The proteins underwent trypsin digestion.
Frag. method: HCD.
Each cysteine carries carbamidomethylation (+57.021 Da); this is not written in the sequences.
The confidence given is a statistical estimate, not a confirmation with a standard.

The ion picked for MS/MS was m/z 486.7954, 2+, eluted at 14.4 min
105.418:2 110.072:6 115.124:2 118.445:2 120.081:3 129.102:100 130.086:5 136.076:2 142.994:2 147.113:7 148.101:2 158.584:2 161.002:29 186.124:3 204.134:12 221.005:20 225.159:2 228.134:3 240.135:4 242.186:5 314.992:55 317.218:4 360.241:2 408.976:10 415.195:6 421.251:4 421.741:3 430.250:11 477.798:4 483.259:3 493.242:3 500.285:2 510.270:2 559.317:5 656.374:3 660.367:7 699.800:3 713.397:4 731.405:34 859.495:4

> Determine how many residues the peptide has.
A total of 10 residues.

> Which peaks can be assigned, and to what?
y1 = 147.113 | y2 = 204.134 | y3 = 317.218 | y6 = 559.317 | y7 = 660.367 | y8 = 731.405 | y9 = 859.495 | y9^2 = 430.250 | b2 = 242.186 | b7 = 656.374 | y1-H2O = 129.102 | y1-NH3 = 130.086 | y2-H2O = 186.124 | y8-H2O = 713.397 | y9-H2O^2 = 421.251 | y9-NH3^2 = 421.741 | b2-NH3 = 225.159

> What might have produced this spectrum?
IKATGNAIGK (confidence 0.99)

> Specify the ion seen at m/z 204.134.
At m/z 204.134 the ion is y2, which denotes the last 2 residues (GK), charge 1+.

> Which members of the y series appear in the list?
y1, y2, y3, y6, y7, y8 and y9.